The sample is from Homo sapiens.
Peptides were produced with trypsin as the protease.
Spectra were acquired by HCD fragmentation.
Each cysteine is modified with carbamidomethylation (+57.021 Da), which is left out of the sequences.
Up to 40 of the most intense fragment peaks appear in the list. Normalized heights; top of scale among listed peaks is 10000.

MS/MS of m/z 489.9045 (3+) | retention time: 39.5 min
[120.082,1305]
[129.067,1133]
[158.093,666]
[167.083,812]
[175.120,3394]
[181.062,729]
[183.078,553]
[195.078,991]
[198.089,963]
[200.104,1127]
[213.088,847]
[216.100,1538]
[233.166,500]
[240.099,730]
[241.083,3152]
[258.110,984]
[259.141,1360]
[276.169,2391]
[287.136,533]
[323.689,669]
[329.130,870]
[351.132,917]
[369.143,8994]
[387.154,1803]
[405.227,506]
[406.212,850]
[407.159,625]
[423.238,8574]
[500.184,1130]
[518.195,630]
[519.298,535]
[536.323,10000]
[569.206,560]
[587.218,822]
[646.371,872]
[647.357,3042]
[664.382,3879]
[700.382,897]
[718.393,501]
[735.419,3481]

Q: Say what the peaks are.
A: 175.12 = y1; 276.17 = y2; 423.24 = y3; 536.32 = y4; 664.38 = y5; 735.42 = y6; 387.15 = b3; 518.20 = b4; 158.09 = y1-NH3; 259.14 = y2-NH3; 405.23 = y3-H2O; 406.21 = y3-NH3; 519.30 = y4-NH3; 646.37 = y5-H2O; 647.36 = y5-NH3; 323.69 = y5-H2O^2; 718.39 = y6-NH3; 241.08 = b2-H2O; 369.14 = b3-H2O; 500.18 = b4-H2O; 587.22 = b5-H2O; 198.09 = SQ-H2O internal; 200.10 = QA internal; 216.10 = SQ internal; 240.10 = EQ-H2O internal; 258.11 = EQ internal; 287.14 = SQA internal; 120.08 = Imm-F

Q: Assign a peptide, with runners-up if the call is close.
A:
  EEQMSQAQLFTR: 98%

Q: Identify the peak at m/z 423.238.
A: The peak at m/z 423.238 is y3: the last 3 residues (FTR), charge 1+.

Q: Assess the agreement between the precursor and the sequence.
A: The theoretical value, m/z 489.9014, yields a relative error of +6.3 ppm.

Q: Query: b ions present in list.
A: b3 and b4.